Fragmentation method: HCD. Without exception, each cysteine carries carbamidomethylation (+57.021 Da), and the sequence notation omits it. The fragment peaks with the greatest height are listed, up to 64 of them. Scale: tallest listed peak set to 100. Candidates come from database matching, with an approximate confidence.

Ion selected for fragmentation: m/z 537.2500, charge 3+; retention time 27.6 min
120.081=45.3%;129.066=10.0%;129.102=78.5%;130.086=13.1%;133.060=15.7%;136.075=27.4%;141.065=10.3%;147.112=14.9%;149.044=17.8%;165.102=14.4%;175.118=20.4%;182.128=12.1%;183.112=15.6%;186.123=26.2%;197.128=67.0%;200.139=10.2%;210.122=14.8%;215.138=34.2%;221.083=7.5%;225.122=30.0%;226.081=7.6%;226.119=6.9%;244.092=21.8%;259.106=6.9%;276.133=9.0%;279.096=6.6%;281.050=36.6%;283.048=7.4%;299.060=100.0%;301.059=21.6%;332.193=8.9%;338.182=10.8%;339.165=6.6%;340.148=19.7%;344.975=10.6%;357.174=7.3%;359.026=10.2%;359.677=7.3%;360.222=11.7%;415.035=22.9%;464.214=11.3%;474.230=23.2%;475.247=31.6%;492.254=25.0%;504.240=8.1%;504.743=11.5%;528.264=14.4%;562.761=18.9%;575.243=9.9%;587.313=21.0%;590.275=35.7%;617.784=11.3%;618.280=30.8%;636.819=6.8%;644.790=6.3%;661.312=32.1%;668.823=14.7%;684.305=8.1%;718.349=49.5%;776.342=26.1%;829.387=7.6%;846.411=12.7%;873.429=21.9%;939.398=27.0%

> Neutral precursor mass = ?
The m/z less the proton mass (1.00728), all multiplied by 3, is 1608.728 Da.

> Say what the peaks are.
y1-H2O (129.102) | y1-NH3 (130.086) | Imm-Y (136.075) | y1 (147.112) | a2 (215.138) | b2-H2O (225.122) | b3-H2O (340.148) | int. LDQ (357.174) | y3 (360.222) | int. GKYD (464.214) | y4 (475.247) | y10²⁺ (562.761) | y5 (590.275) | y11-H2O²⁺ (617.784) | y11-NH3²⁺ (618.280) | y6 (661.312) | y12²⁺ (684.305) | y7 (776.342) | y8 (939.398)

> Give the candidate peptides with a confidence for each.
ELDQGKYDADDNVK - 90%

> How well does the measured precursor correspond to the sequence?
The error is +0.9 ppm, given a calculated m/z of 537.2495.

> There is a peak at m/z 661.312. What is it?
The ion y6 accounts for m/z 661.312: the last 6 residues (ADDNVK), charge 1+.